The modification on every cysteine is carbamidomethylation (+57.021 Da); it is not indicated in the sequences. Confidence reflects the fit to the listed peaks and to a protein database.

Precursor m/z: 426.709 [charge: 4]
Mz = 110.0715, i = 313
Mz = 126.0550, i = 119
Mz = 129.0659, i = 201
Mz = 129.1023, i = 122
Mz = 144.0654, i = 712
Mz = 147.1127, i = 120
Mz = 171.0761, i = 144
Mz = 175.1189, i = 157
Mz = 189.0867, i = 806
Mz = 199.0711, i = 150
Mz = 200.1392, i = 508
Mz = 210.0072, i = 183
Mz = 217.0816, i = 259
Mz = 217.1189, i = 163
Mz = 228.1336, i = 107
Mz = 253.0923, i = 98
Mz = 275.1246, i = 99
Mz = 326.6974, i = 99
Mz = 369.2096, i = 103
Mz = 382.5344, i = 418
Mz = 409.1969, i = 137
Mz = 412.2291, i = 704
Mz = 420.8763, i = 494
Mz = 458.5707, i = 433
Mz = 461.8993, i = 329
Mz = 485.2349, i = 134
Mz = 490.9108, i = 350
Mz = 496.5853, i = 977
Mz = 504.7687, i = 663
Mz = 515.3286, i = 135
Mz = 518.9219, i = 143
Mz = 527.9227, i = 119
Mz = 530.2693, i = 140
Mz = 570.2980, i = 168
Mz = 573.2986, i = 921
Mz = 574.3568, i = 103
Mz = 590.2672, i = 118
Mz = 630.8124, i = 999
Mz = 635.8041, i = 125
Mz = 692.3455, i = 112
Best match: DTNIDHGQPRPPSNR (99%)
Modifications: none; Calculated mass: 1702.8135 Da; Share of listed intensity explained: 68%; Bonds covered: 9 of 14; Neutral mass: 1702.807 Da
Identified fragments: H immonium at 110.0715; y1 at 175.1189; a2 at 189.0867; b2-H2O at 199.0711; int(NI-CO) at 200.1392; b2 at 217.0816; int(NI) at 228.1336; int(DH) at 253.0923; y10+++ at 382.5344; y7++ at 412.2291; y11+++ at 420.8763; y12+++ at 458.5707; y13+++ at 496.5853; y9++ at 504.7687; y14+++ at 530.2693; y5 at 570.2980; y10++ at 573.2986; y11++ at 630.8124

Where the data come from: The sample originates from Homo sapiens. Experimental condition: strain: U2OS; material: cells; extract: SUMO-modified peptides enriched; method: Q Exactive HF, unfractionated; fraction: unfractionated. Digestion was done with trypsin. Tandem mass spectra were obtained by HCD.